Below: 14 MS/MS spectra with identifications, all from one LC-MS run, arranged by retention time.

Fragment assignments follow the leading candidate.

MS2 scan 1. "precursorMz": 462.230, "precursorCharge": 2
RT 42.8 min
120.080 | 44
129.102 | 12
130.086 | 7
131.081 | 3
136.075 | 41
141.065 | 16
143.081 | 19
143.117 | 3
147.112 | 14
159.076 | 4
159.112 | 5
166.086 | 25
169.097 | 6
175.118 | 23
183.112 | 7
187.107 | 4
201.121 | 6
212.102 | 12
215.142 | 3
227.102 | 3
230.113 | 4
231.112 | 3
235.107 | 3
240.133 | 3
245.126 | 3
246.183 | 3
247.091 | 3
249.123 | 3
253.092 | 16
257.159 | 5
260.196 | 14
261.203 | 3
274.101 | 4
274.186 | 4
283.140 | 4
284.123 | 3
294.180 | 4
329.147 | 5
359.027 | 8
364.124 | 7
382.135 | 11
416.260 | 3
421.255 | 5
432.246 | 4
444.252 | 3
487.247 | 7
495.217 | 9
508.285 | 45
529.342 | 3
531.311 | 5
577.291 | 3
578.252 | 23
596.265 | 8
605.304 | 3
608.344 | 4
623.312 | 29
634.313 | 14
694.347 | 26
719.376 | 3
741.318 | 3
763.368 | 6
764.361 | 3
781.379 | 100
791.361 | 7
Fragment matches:
mz,ion
175.118,y1 +R
274.186,y2 +V
421.255,y3 +F
508.285,y4 +S
623.312,y5 +D
694.347,y6 +A
781.379,y7 +S
143.081,b1 +[Carbamyl]-V
230.113,b2 +S
257.159,y2-NH3
605.304,y5-H2O
763.368,y7-H2O
764.361,y7-NH3
212.102,b2-H2O
283.140,b3-H2O
131.081,SA-CO internal
141.065,SA-H2O internal
159.076,SA internal
235.107,SF internal
274.101,SAD internal
120.080,imm. F
Top hit: [Carbamyl]-VSADSFVR
Estimated probability: 0.99
Lower-ranked matches: -
Chemical formula: C39H62N12O14
From protein: DNA replication complex GINS protein PSF2 (GINS2, Q9Y248)
Order not shown by the fragments: none

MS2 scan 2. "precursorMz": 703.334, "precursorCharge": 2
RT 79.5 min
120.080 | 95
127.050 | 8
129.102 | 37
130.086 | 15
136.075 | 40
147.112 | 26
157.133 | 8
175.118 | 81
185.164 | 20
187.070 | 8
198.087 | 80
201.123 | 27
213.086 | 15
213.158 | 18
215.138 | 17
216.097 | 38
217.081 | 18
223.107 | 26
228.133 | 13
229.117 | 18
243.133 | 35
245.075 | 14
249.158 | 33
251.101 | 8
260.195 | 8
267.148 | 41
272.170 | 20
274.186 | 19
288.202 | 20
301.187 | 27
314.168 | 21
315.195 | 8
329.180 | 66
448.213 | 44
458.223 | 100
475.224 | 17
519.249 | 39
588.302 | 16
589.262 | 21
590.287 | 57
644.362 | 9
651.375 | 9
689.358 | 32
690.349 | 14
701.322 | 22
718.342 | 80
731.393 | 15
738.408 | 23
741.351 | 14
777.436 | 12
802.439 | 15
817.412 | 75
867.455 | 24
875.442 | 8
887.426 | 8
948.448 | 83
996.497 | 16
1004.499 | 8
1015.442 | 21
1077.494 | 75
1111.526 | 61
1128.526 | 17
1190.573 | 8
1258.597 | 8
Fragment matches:
mz,ion
175.118,y1 +R
448.213,y4 +GTD
519.249,y5 +A
590.287,y6 +A
718.342,y7 +Q
817.412,y8 +V
948.448,y9 +M
1077.494,y10 +E
1190.573,y11 +L
216.097,b2 +[Carbamyl]-TA
329.180,b3 +L
458.223,b4 +E
589.262,b5 +M
887.426,b8 +VQA
701.322,y7-NH3
198.087,b2-H2O
301.187,a3
215.138,LE-CO internal
217.081,TD internal
228.133,VQ internal
243.133,LE internal
314.168,ALE internal
Top hit: [Carbamyl]-TALEMVQAAGTDR
Estimated probability: 0.90
Lower-ranked matches: -
Chemical formula: C56H96N18O22S
From protein: DNA-directed RNA polymerases I and III subunit RPAC2 (POLR1D, P0DPB6)
Order not shown by the fragments: T1-A2, G10-D12

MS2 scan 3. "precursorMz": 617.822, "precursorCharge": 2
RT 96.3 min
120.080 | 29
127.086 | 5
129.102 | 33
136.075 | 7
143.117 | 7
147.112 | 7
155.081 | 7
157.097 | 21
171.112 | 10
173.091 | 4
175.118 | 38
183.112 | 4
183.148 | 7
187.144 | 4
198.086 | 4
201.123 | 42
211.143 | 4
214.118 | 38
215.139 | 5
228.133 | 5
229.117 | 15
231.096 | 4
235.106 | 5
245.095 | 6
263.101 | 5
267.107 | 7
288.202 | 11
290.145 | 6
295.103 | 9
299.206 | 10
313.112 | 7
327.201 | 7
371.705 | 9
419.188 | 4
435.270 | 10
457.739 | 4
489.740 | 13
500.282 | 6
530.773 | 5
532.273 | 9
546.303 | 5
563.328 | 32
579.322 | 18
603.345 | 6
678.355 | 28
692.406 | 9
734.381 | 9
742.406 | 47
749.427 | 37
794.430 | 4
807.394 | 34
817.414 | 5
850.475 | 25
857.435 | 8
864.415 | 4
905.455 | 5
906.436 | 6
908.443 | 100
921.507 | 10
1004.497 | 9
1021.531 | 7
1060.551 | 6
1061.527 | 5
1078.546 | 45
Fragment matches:
mz,ion
175.118,y1 +R
288.202,y2 +I
435.270,y3 +F
563.328,y4 +Q
678.355,y5 +D
807.394,y6 +E
908.443,y7 +T
1021.531,y8 +L
1078.546,y9 +G
157.097,b1 +[Carbamyl]-L
214.118,b2 +G
327.201,b3 +L
546.303,y4-NH3
1004.497,y8-NH3
1061.527,y9-NH3
530.773,y9-H2O 2+
129.102,a1
299.206,a3
143.117,GL-CO internal
171.112,GL internal
187.144,LT-CO internal
215.139,LT internal
231.096,TE internal
120.080,imm. F
Top hit: [Carbamyl]-LGLTEDQFIR
Estimated probability: 0.99
Lower-ranked matches: -
Chemical formula: C54H87N15O18
From protein: DNA polymerase delta catalytic subunit (POLD1, P28340)
Order not shown by the fragments: none

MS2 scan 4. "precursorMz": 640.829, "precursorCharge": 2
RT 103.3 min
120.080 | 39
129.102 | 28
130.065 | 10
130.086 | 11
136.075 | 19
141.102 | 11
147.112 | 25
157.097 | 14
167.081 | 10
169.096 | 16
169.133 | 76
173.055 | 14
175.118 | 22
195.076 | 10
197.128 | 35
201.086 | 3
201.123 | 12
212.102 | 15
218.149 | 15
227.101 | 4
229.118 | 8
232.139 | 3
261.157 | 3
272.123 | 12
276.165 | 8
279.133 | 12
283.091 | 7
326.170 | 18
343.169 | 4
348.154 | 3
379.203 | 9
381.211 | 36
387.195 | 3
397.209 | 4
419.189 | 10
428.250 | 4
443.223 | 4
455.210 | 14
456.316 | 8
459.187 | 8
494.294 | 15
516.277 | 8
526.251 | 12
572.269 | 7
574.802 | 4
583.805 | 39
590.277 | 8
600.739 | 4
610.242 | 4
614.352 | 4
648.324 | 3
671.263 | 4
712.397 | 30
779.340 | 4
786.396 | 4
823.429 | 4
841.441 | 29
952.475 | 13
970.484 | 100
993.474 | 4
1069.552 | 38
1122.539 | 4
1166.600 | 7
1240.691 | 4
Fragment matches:
mz,ion
147.112,y1 +K
218.149,y2 +A
381.211,y3 +Y
494.294,y4 +L
712.397,y6 +AF
841.441,y7 +E
970.484,y8 +E
1069.552,y9 +V
1166.600,y10 +P
583.805,y10 2+
212.102,b2 +[Carbamyl]-AP
129.102,y1-H2O
130.086,y1-NH3
201.123,y2-NH3
823.429,y7-H2O
952.475,y8-H2O
574.802,y10-H2O 2+
169.133,PV-CO internal
197.128,PV internal
201.086,EA internal
229.118,VE internal
261.157,FL internal
326.170,PVE internal
348.154,EAF internal
455.210,PVEE internal
526.251,PVEEA internal
120.080,imm. F
136.075,imm. Y
Top hit: [Carbamyl]-APVEEAFLYAK
Estimated probability: 0.99
Lower-ranked matches: -
Chemical formula: C60H89N13O18
From protein: Xaa-Pro aminopeptidase 3 (XPNPEP3, Q9NQH7)
Order not shown by the fragments: A6-F7

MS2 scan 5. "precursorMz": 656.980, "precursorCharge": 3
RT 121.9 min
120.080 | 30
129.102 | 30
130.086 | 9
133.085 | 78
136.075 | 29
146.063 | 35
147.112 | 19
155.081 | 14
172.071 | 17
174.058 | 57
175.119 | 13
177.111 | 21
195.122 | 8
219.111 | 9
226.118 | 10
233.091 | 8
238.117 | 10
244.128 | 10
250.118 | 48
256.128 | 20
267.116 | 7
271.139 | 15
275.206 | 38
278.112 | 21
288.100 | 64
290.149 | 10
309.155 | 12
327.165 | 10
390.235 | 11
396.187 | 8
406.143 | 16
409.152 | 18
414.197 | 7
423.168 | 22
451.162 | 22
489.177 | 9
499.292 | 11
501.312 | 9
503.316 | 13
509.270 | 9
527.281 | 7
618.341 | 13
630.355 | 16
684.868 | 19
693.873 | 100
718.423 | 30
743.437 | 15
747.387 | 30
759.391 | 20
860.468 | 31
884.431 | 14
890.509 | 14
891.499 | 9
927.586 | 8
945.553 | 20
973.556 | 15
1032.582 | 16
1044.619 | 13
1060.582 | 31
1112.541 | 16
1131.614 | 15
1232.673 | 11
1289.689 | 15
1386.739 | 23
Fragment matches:
mz,ion
147.112,y1 +K
275.206,y2 +K
390.235,y3 +D
503.316,y4 +I
618.341,y5 +D
747.387,y6 +E
860.468,y7 +I
973.556,y8 +L
1060.582,y9 +S
1131.614,y10 +A
1232.673,y11 +T
1289.689,y12 +G
1386.739,y13 +P
693.873,y13 2+
759.391,y14 2+ +M
129.102,y1-H2O
130.086,y1-NH3
684.868,y13-H2O 2+
238.117,PGT-H2O internal
256.128,PGT internal
327.165,PGTA internal
409.152,NYM internal
414.197,PGTAS internal
527.281,PGTASL internal
136.075,imm. Y
Top hit: [Carbamyl]-MNYMPGTASLIEDIDKK
Estimated probability: 0.99
Lower-ranked matches: -
Chemical formula: C84H137N21O29S2
From protein: U6 snRNA-associated Sm-like protein LSm1 (LSM1, O15116)
Order not shown by the fragments: M1-Y3

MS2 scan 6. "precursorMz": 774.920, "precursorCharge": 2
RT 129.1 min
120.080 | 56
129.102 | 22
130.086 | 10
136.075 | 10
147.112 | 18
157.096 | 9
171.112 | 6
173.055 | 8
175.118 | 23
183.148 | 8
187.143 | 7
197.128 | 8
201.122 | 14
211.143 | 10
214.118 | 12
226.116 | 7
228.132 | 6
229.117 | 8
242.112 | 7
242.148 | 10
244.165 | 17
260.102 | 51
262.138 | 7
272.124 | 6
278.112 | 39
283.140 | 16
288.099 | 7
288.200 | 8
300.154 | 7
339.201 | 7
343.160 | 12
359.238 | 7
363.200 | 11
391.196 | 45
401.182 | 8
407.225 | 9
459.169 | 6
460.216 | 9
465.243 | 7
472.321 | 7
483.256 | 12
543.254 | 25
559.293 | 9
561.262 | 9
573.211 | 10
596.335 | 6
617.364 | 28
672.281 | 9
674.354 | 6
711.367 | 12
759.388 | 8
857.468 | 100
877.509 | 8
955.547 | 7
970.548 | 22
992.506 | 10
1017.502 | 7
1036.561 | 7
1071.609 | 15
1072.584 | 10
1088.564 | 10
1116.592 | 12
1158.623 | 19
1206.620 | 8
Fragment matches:
mz,ion
147.112,y1 +K
262.138,y2 +D
857.468,y8
970.548,y9 +L
1071.609,y10 +T
1158.623,y11 +S
278.112,b2 +[Carbamyl]-SF
391.196,b3 +L
129.102,y1-H2O
130.086,y1-NH3
260.102,b2-H2O
460.216,b4-H2O
561.262,b5-H2O
674.354,b6-H2O
363.200,a3
183.148,LP-CO internal
201.122,LS internal
211.143,LP internal
229.117,ID internal
283.140,PGQ internal
483.256,PGQSL internal
596.335,PGQSLI internal
120.080,imm. F
Top hit: [Carbamyl]-SFLSTLPGQSLIDK
Estimated probability: 0.90
Lower-ranked matches: -
Chemical formula: C69H113N17O23
From protein: DNA-directed RNA polymerase I subunit RPA1 (POLR1A, O95602)
Order not shown by the fragments: S1-F2, P7-I12

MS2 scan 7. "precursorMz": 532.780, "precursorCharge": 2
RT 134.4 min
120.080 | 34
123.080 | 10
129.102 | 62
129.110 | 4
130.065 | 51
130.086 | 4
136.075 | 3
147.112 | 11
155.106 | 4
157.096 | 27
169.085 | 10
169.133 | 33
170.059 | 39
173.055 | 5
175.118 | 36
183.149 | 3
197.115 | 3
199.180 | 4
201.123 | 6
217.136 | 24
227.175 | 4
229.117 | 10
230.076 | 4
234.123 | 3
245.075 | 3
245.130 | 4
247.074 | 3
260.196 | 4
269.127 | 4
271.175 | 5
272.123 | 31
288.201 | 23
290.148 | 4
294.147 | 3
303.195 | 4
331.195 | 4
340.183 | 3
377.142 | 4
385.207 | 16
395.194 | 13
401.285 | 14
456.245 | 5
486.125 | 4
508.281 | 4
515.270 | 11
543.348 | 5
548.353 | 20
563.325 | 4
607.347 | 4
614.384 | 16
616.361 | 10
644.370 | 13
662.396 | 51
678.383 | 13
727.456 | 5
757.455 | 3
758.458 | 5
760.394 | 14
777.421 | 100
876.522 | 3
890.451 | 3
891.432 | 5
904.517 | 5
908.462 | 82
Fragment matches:
mz,ion
175.118,y1 +R
288.201,y2 +I
401.285,y3 +L
548.353,y4 +F
662.396,y5 +N
777.421,y6 +D
908.462,y7 +M
157.096,b1 +[Carbamyl]-L
271.175,y2-NH3
760.394,y6-NH3
891.432,y7-NH3
129.102,a1
199.180,LI-CO internal
227.175,LI internal
230.076,DN internal
247.074,MD internal
377.142,DNF internal
120.080,imm. F
Top hit: [Carbamyl]-LMDNFLIR
Estimated probability: 0.99
Lower-ranked matches: -
Chemical formula: C47H77N13O13S
From protein: E3 ubiquitin-protein ligase RAD18 (RAD18, Q9NS91)
Order not shown by the fragments: none

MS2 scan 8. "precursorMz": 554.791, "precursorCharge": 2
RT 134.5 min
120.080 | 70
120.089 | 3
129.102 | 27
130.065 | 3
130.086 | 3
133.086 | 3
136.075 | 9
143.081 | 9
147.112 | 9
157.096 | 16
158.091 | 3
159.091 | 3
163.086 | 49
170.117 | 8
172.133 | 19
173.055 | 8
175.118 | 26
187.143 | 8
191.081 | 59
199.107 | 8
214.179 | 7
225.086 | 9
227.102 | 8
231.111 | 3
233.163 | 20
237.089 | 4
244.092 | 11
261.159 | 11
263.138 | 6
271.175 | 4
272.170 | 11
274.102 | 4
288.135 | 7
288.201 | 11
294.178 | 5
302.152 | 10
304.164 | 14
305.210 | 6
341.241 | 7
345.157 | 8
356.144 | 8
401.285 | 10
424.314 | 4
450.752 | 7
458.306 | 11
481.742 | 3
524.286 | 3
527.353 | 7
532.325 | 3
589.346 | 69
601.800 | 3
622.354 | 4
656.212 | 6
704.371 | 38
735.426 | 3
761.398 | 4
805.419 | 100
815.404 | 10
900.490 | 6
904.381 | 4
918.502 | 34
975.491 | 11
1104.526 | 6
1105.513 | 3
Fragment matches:
mz,ion
175.118,y1 +R
288.201,y2 +L
401.285,y3 +L
532.325,y4 +M
589.346,y5 +G
704.371,y6 +D
805.419,y7 +T
918.502,y8 +L
191.081,b1 +[Carbamyl]-F
304.164,b2 +L
158.091,y1-NH3
271.175,y2-NH3
900.490,y8-H2O
450.752,y8-H2O 2+
163.086,a1
173.055,DG internal
274.102,TDG internal
302.152,GML internal
120.080,imm. F
Top hit: [Carbamyl]-FLTDGMLLR
Estimated probability: 0.99
Lower-ranked matches: -
Chemical formula: C49H81N13O14S
From protein: ATP-dependent RNA helicase DHX33 (DHX33, Q9H6R0)
Order not shown by the fragments: none

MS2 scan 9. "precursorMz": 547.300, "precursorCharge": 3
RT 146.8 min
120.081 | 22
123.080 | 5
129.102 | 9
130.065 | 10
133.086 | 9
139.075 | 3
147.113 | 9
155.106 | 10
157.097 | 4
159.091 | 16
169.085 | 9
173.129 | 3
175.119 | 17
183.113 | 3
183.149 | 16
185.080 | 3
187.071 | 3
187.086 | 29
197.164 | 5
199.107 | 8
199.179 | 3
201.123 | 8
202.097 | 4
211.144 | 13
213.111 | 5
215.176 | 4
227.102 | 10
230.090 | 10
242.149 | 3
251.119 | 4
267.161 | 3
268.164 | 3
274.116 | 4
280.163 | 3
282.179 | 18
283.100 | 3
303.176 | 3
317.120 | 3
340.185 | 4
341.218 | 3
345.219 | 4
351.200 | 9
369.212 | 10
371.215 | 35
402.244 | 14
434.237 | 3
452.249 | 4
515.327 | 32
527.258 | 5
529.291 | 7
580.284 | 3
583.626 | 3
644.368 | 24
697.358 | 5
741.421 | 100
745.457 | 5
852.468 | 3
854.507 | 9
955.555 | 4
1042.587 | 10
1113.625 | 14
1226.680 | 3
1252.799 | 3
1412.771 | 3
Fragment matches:
mz,ion
175.119,y1 +R
303.176,y2 +Q
402.244,y3 +V
515.327,y4 +L
644.368,y5 +E
741.421,y6 +P
371.215,y6 2+
854.507,y7 +L
955.555,y8 +T
1042.587,y9 +S
1113.625,y10 +A
230.090,b1 +[Carbamyl]-W
317.120,b2 +S
527.258,b4 +PI
580.284,b5-H2O
202.097,a1
183.149,PI-CO internal
199.107,PE-CO internal
211.144,PI internal
227.102,PE internal
282.179,PIA internal
340.185,LPE internal
341.218,LVQ internal
369.212,SPIA internal
159.091,imm. W
Top hit: [Carbamyl]-WSPIASTLPELVQR
Estimated probability: 0.90
Lower-ranked matches: -
Chemical formula: C74H118N20O22
From protein: Dynactin subunit 2 (DCTN2, Q13561)
Order not shown by the fragments: P3-I4

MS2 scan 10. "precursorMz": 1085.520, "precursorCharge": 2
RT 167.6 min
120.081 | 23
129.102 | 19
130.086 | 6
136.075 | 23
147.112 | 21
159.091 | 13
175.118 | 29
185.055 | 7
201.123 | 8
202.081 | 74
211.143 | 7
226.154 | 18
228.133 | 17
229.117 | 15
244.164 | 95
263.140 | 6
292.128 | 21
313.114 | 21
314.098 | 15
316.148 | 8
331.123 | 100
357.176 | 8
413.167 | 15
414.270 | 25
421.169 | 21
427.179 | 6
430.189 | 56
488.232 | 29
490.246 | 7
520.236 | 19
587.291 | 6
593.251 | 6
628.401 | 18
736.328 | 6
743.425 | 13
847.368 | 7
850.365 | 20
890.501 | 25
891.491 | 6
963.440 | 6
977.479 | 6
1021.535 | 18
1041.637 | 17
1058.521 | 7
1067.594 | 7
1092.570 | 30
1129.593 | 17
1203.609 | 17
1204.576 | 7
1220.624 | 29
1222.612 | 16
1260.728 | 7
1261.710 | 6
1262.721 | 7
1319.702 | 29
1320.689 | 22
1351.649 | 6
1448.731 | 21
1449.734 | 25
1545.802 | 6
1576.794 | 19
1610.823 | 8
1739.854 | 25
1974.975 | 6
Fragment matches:
mz,ion
147.112,y1 +K
244.164,y2 +P
414.270,y4 +GI
628.401,y6 +TL
743.425,y7 +D
890.501,y8 +F
1021.535,y9 +M
1092.570,y10 +A
1220.624,y11 +Q
1319.702,y12 +V
1448.731,y13 +E
1576.794,y14 +Q
1739.854,y15 +Y
202.081,b2 +NS
331.123,b3 +E
430.189,b4 +V
593.251,b5 +Y
850.365,b7 +QE
129.102,y1-H2O
130.086,y1-NH3
226.154,y2-H2O
1203.609,y11-NH3
185.055,b2-NH3
313.114,b3-H2O
314.098,b3-NH3
413.167,b4-NH3
201.123,EV-CO internal
211.143,IP internal
228.133,VQ internal
229.117,EV internal
263.140,VY internal
292.128,YQ internal
316.148,SEV internal
357.176,QEV internal
421.169,YQE internal
520.236,EVYQ internal
120.081,imm. F
136.075,imm. Y
1449.734,y13 M+1
Top hit: NSEVYQEVQAMFDTLGIPK picked at isotope +1
Estimated probability: 0.90
Lower-ranked matches: -
Chemical formula: C96H149N23O32S
From protein: Protein FAM98B (FAM98B, Q52LJ0)
Order not shown by the fragments: N1-S2, T14-L15, G16-I17

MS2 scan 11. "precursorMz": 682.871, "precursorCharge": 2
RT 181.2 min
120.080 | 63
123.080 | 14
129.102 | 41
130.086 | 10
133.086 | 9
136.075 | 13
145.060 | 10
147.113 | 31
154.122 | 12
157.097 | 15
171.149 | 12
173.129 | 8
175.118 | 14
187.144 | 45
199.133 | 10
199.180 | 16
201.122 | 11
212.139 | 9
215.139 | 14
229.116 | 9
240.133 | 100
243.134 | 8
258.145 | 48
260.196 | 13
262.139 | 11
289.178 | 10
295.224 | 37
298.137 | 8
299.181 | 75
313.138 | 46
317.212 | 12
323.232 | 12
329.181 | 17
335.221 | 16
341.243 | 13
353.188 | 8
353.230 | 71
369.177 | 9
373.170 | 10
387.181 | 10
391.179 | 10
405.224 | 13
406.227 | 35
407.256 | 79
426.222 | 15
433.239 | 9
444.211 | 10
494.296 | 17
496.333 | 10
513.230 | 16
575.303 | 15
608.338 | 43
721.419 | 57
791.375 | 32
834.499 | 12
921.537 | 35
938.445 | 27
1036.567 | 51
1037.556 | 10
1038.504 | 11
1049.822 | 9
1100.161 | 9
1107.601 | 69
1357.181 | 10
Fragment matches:
mz,ion
147.113,y1 +K
260.196,y2 +L
494.296,y4 +SF
608.338,y5 +N
721.419,y6 +I
834.499,y7 +L
921.537,y8 +S
1036.567,y9 +D
1107.601,y10 +A
145.060,b1 +[Carbamyl]-T
258.145,b2 +I
329.181,b3 +A
444.211,b4 +D
129.102,y1-H2O
130.086,y1-NH3
240.133,b2-H2O
513.230,b5-H2O
120.080,imm. F
Top hit: [Carbamyl]-TIADSLINSFLK
Estimated probability: 0.99
Lower-ranked matches: -
Chemical formula: C61H101N15O20
From protein: Kinesin-like protein KIF14 (KIF14, Q15058)
Order not shown by the fragments: S9-F10

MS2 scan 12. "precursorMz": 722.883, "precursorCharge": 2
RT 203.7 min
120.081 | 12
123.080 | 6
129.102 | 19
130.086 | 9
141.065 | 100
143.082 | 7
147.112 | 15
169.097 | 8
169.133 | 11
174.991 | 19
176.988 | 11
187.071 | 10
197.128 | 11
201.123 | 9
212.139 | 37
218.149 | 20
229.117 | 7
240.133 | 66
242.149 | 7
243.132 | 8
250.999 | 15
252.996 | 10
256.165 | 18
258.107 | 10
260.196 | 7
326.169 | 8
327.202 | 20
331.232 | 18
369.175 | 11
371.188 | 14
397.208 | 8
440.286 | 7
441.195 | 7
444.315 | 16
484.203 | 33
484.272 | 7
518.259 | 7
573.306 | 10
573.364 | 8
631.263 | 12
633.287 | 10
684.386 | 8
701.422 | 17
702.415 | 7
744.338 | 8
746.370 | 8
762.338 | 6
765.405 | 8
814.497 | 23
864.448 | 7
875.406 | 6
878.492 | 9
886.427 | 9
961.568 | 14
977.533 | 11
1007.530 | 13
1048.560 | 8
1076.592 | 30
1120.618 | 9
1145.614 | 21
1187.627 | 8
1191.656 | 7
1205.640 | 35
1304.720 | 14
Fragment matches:
mz,ion
147.112,y1 +K
218.149,y2 +A
331.232,y3 +L
444.315,y4 +L
573.364,y5 +E
701.422,y6 +Q
814.497,y7 +I
961.568,y8 +F
1076.592,y9 +D
1205.640,y10 +E
1304.720,y11 +V
141.065,b1 +[Carbamyl]-P
240.133,b2 +V
369.175,b3 +E
484.203,b4 +D
631.263,b5 +F
129.102,y1-H2O
130.086,y1-NH3
201.123,y2-NH3
684.386,y6-NH3
1187.627,y10-H2O
212.139,a2
229.117,VE internal
242.149,IQ internal
243.132,EL internal
258.107,QE internal
371.188,IQE internal
484.272,IQEL internal
518.259,FIQE internal
120.081,imm. F
Top hit: [Carbamyl]-PVEDFIQELLAK
Estimated probability: 0.99
Lower-ranked matches: -
Chemical formula: C66H105N15O21
From protein: Protein phosphatase 1 regulatory subunit 14A (PPP1R14A, Q96A00)
Order not shown by the fragments: none

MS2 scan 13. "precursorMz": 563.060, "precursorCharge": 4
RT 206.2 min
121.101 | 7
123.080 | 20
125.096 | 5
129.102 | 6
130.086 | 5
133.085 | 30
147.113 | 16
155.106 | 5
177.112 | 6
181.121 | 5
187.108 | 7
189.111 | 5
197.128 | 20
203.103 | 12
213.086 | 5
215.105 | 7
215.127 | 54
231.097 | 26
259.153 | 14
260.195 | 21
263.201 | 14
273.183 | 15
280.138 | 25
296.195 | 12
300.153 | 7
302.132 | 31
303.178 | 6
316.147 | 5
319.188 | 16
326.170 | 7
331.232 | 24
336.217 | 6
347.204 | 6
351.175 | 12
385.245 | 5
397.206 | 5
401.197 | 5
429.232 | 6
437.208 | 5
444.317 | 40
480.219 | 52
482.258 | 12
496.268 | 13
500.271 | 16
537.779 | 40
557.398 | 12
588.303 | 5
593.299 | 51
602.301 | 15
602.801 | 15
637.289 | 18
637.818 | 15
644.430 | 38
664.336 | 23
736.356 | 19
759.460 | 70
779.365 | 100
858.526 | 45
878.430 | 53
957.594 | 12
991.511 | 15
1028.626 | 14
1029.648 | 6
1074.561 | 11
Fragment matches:
mz,ion
147.113,y1 +K
260.195,y2 +I
331.232,y3 +A
444.317,y4 +L
557.398,y5 +I
644.430,y6 +S
759.460,y7 +D
858.526,y8 +V
957.594,y9 +V
1028.626,y10 +A
280.138,b2 +[Carbamyl]-VH
351.175,b3 +A
480.219,b4 +E
593.299,b5 +L
664.336,b6 +A
779.365,b7 +D
878.430,b8 +V
991.511,b9 +L
496.268,b9 2+
129.102,y1-H2O
130.086,y1-NH3
1074.561,b10-H2O
537.779,b10-H2O 2+
602.301,b11-H2O 2+
637.818,b12-H2O 2+
203.103,TE-CO internal
213.086,TE-H2O internal
231.097,TE internal
300.153,LAD internal
302.132,TEA internal
316.147,DSI internal
385.245,SILA internal
429.232,DVLT internal
602.801,b11-H2O 2+ M+1
Top hit: [Carbamyl]-VHAELADVLTEAVVDSILAIK
Estimated probability: 0.99
Lower-ranked matches: -
Chemical formula: C100H169N25O33
From protein: T-complex protein 1 subunit zeta (CCT6A, P40227)
Order not shown by the fragments: V1-H2, T10-E11

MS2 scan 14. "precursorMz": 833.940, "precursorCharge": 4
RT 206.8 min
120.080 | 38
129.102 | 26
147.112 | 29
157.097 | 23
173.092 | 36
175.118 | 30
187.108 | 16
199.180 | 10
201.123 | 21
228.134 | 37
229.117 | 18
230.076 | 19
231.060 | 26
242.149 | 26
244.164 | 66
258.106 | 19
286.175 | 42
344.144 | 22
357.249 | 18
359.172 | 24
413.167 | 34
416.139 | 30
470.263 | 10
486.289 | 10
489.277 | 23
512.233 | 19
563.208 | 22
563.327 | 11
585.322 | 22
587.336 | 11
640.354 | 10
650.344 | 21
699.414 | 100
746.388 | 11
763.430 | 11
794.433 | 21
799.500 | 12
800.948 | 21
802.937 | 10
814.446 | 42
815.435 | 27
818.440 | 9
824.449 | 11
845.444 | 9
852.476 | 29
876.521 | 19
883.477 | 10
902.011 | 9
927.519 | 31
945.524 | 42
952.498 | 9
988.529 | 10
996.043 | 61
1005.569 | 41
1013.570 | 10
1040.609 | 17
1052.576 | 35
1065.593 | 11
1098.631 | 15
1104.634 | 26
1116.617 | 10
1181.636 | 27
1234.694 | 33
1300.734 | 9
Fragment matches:
mz,ion
175.118,y1 +R
489.277,y5
699.414,y7 +PI
814.446,y8 +D
927.519,y9 +I
1040.609,y10 +L
1234.694,y12 +GH
802.937,y15 2+ +QEI
852.476,y16 2+ +V
902.011,y17 2+ +V
945.524,y18 2+ +S
996.043,y19 2+ +T
1052.576,y20 2+ +L
1116.617,y21 2+ +Q
231.060,b2 +DD
344.144,b3 +I
794.433,y15-NH3 2+
413.167,b4-H2O
512.233,b5-H2O
286.175,SVV internal
470.263,VQEI internal
Top hit: DDISVEALQEQLTSVVQEIGHLIDPIATAAR picked at isotope +1
Estimated probability: 0.90
Lower-ranked matches: -
Chemical formula: C144H239N39O51
From protein: Talin-2 (TLN2, Q9Y4G6)
Order not shown by the fragments: S4-E10, Q17-I19, G20-H21, P25-I26, A27-A30

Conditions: Species: Homo sapiens. Method-development study that tests isoelectric focusing of peptides on immobilized pH gradient (IPG) strips as a first fractionation dimension for deep shotgun proteomics of HEK293 cells. Different strip types, strip cutting schemes (e.g. 6 versus 24 pieces), peptide loads (25 µg, 250 µg, 1 mg) and elution steps were compared, with unfractionated digests as reference. Sample details: run type: fraction series; strain: HEK293; material: cells; dose: 1 mg peptide; fraction: 01. The protease used was trypsin. Fragmentation by HCD.